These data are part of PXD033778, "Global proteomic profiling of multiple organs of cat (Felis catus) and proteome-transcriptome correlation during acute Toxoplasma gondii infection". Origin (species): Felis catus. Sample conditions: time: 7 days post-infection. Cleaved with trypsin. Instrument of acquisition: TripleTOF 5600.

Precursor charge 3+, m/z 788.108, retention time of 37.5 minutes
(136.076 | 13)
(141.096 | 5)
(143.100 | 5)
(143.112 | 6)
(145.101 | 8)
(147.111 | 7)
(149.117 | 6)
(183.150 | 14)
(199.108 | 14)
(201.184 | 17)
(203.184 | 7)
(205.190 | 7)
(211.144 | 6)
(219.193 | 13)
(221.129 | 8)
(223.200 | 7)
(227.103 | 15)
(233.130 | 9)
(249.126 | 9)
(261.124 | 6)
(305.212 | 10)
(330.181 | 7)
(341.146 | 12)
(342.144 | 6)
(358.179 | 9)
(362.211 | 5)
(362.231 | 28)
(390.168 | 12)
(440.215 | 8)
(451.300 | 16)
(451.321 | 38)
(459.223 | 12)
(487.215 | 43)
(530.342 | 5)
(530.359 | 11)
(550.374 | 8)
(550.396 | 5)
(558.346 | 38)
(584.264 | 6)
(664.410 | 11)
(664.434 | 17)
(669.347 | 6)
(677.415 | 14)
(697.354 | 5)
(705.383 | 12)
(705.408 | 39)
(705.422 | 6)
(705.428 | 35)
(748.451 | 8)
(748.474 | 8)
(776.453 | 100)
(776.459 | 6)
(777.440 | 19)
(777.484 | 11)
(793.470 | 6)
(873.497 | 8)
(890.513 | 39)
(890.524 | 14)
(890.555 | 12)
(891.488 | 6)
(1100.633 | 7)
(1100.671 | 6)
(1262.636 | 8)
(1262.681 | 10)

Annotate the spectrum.
y1 +K(+304.21): 451.321
y2 +V: 550.396
y3 +N: 664.434
y4 +E: 793.470
y5 +P: 890.524
y7 +PL: 1100.671
b1 +(+304.21)-G: 362.231
b3 +PV: 558.346
b4 +F: 705.422
b5 +A: 776.459
b6 +P: 873.497
b9 +PYE: 1262.681
y4-NH3: 776.453
a3: 530.359
internal-PEN: 341.146
internal-PYE: 390.168
internal-PENV: 440.215
internal-PPYE: 487.215
internal-PPYEPL: 697.354
imm Y: 136.076
intact tag: 305.212

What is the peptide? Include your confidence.
1. (+304.21)-GPVFAPPYEPLPENVK(+304.21) 99%

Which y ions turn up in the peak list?
y1, y2, y3, y4, y5 and y7.

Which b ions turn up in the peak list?
b1, b3, b4, b5, b6 and b9.